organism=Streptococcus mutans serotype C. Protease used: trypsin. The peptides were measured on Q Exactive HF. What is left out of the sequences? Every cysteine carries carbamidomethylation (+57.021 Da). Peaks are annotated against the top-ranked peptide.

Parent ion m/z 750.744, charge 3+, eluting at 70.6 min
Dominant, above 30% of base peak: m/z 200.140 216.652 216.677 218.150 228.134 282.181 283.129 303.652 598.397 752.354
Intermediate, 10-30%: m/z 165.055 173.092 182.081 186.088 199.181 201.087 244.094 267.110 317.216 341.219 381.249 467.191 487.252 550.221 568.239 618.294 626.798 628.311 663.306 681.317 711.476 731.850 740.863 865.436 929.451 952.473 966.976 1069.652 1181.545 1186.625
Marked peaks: 173.092 = a2; 186.088 = internal GQ; 200.140 = y2-H2O; 201.087 = b2; 218.150 = y2; 267.110 = internal EH; 282.181 = internal IPA; 317.216 = y3; 381.249 = internal PAIV; 467.191 = b4; 550.221 = b5-H2O; 568.239 = b5; 598.397 = y6; 663.306 = b6-H2O; 681.317 = b6; 711.476 = y7; 752.354 = b7; 865.436 = b8; 1069.652 = y10; 1181.545 = b11
Putative IDs: {"AEEHTIALGQMTEKIPAIVAK": 0.99}
Mods: none
Formula: C99H168N26O31S
Monoisotopic mass: 2249.2090 Da
Protein match: Septation ring formation regulator EzrA (ezrA, Q8DTQ3)
Order taken from the database: A1-E2, E3-H4, G9-M11, T12-K14, P16-I18, A20-K21